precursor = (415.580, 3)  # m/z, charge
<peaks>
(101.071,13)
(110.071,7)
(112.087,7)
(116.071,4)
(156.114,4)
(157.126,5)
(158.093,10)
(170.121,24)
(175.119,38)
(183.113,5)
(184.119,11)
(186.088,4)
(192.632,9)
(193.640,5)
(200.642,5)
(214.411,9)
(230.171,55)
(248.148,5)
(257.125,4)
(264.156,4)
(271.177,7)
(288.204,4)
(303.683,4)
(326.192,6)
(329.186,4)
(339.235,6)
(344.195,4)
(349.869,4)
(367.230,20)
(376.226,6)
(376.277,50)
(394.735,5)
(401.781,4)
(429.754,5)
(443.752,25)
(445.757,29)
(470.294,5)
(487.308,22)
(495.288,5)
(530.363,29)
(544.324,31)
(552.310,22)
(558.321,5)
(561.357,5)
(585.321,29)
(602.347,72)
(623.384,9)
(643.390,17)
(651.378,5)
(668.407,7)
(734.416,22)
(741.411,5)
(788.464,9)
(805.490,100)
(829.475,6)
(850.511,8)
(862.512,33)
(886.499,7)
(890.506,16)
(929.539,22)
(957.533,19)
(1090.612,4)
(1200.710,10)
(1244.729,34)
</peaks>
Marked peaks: 175.12 = y1+ +R | 288.20 = y2+ +L | 544.32 = y6+ | 643.39 = y7+ +V | 193.64 = b1++ +(tmt)-R | 602.35 = b3+ +TD | 829.48 = b6+ +VGA | 886.50 = b7+ +G | 443.75 = b7++ | 957.53 = b8+ +A | 158.09 = y1-NH3+ | 271.18 = y2-NH3+ | 470.29 = b2-NH3+ | 585.32 = b3-NH3+ | 741.41 = b5-NH3+ | 929.54 = a8+ | 1244.73 = precursor+ | 186.09 = internal GAG | 257.13 = internal GAGA | 112.09 = immonium R-NH3 | 230.17 = tag ion
Best candidate: (tmt)-RTDVGAGALR - 0.99
PTMs: a TMT 6/10/11-plex tag on the N-terminus; Explained intensity: 42%; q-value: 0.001; Protein match: TP53-binding protein 1 (TP53BP1, Q12888); Protein positions: 1449-1458; Residues whose order the peaks leave open: T2-D3, G5-A6

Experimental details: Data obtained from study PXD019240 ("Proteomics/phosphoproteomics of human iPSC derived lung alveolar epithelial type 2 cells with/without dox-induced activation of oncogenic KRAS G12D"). Biological source: Homo sapiens. Experimental condition: strain: iPSC line with NKX2-1 GFP and SFTPC tdTomato reporters; material: iPSC-derived alveolar epithelial type 2 cells; genotype: doxycycline-inducible KRAS G12D in AAVS1; extract: whole proteome; tmt mix: doxycycline vs vehicle. The protease used was trypsin. Spectra were acquired on Q Exactive HF-X. Where isotope peaks gave a fragment's charge, it was converted to its singly charged m/z.